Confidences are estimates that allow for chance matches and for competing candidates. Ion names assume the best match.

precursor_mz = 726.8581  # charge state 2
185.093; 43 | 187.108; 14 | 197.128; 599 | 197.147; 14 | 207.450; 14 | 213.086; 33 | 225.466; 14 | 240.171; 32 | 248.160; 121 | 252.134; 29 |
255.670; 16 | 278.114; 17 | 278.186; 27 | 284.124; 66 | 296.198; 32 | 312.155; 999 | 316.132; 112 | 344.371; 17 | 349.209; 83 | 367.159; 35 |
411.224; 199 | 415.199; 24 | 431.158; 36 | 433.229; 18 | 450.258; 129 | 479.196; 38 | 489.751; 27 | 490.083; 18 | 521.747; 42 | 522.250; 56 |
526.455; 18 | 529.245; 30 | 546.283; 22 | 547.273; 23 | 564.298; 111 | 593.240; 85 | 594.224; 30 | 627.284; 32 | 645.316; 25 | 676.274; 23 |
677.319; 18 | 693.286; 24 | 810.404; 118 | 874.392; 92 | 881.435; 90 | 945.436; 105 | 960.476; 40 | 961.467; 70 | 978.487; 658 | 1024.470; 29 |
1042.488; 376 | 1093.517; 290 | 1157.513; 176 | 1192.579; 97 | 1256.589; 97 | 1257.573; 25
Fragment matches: {"internal-DP-CO": 185.093, "b2+": 197.128, "internal-DP": 213.086, "y2+": 248.160, "internal-YN": 278.114, "b3-H2O+": 278.186, "internal-DPA": 284.124, "b3+": 296.198, "internal-PVD": 312.155, "internal-PAM[Oxidation]": 316.132, "y3+": 349.209, "b4+": 411.224, "internal-DPAM[Oxidation]": 431.158, "y4-NH3+": 433.229, "y4+": 450.258, "internal-PAM[Oxidation]Y": 479.196, "y9-CH4SO++": 489.751, "y9++": 521.747, "y5-H2O+": 546.283, "y5-NH3+": 547.273, "y5+": 564.298, "internal-PAM[Oxidation]YN": 593.240, "internal-PVDPAM[Oxidation]": 627.284, "y12++": 677.319, "y7-CH4SO+": 810.404, "y7+": 874.392, "y8-CH4SO+": 881.435, "y8+": 945.436, "y9-CH4SO+": 978.487, "y9-H2O+": 1024.470, "y9+": 1042.488, "y10-CH4SO+": 1093.517, "y10+": 1157.513, "y11-CH4SO+": 1192.579, "y11+": 1256.589}
Putative peptide: VPVDPAM[Oxidation]YNTTTK [99%]
Mods: oxidation on M7
Theoretical neutral mass: 1451.6966 Da
Mass error: +3.5 ppm
Cleavages seen: 10 of 12
From protein: Microtubule-associated protein (LMXM_05_0380, E9AKE4)
Measured neutral mass: 1451.702 Da
Residues the ladder does not order: M7-Y8, T12-K13

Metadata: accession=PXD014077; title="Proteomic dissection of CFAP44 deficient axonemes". Sample from Leishmania mexicana MHOM/GT/2001/U1103. Recorded for this sample: strain: MHOM/GT/2001/U1103 Cas9 T7; material: flagellar skeletons (axonemes) of promastigotes; genotype: parental (Cas9 T7); extract: detergent- and salt-insoluble flagellar skeleton fraction. Peptides were generated by digestion with trypsin. How were the spectra acquired? On Q Exactive, using HCD.